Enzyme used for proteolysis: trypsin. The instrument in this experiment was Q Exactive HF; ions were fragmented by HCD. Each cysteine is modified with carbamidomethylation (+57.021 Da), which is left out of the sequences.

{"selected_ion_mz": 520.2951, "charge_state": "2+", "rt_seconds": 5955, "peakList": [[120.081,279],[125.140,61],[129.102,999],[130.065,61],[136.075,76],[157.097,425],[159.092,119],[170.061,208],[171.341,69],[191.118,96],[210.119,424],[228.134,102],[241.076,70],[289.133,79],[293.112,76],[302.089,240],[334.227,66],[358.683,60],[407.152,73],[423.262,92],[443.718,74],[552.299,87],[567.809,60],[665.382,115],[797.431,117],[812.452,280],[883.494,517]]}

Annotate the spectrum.
* 423.26 = y3
* 552.30 = y4
* 665.38 = y5
* 812.45 = y6
* 883.49 = y7
* 157.10 = b2
* 228.13 = b3
* 129.10 = a2
* 293.11 = int(EY)
* 120.08 = imm(F)
* 136.08 = imm(Y)

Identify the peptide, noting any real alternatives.
GVAFLEYLK (confidence 0.99)

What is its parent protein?
DUF3013 domain-containing protein (BSQ49_06625, A0A3Q8CXM7, Liquorilactobacillus hordei), residues 103 to 111.

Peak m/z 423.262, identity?
m/z 423.262 = y3; the last 3 residues (YLK), charge 1+.